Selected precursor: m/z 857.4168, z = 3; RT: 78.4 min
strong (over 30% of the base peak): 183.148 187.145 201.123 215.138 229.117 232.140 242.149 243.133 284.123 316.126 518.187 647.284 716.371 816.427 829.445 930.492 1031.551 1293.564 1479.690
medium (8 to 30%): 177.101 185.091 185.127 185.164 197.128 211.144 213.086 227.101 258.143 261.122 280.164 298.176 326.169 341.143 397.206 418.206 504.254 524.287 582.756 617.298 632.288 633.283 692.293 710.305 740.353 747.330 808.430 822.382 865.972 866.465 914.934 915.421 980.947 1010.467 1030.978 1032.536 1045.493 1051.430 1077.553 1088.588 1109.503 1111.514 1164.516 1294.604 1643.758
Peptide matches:
1. GPELLTM(+15.99)WFGESEANVRDVFEK: 0.60
2. something unlisted: 0.40
Neutral mass: 2569.229 Da
Peak identities:
284.123  b3
1479.690  y13
397.206  b4
740.353  y13++
258.143  y2-H2O
1030.978  y17++
1077.553  y9

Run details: The material is from Phaeodactylum tricornutum. Sample conditions: material: cells. Digestion was done with trypsin. The instrument in this experiment was Q Exactive Plus.